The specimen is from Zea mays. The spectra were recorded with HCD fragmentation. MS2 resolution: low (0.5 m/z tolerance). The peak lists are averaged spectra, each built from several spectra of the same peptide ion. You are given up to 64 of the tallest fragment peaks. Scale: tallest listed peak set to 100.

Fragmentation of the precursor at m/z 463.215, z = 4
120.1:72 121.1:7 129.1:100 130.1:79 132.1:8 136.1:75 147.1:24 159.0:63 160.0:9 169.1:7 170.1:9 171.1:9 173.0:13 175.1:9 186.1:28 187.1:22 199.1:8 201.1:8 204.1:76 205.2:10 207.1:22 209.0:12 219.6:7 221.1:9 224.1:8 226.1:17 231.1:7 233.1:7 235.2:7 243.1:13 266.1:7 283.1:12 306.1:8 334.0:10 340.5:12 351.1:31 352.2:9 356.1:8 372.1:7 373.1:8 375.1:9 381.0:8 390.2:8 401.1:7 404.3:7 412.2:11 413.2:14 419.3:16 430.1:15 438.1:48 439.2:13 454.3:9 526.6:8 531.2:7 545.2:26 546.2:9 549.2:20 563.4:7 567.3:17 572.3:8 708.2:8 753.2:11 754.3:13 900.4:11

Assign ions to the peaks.
y(1) +K: 147.1
y(2) +G: 204.1
y(3) +F: 351.1
y(4) +S: 438.1
y(4)²⁺: 219.6
y(5) +E: 567.3
y(6) +W: 753.2
y(7) +F: 900.4
y(9)²⁺ +NK: 572.3
b(2) +DG: 173.0
b(4) +KE: 430.1
b(5) +D: 545.2
b(6) +Y: 708.2
y(1)-H2O: 129.1
y(2)-H2O: 186.1
b(3)-H2O: 283.1
b(9)²⁺ or y(5)-H2O: 549.2
F immonium: 120.1
Y immonium: 136.1
W immonium: 159.0
y(3) iso1: 352.2
y(4) iso1: 439.2
b(5) iso1: 546.2

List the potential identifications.
DGKEDYNKFWESFGK
Probability: 99%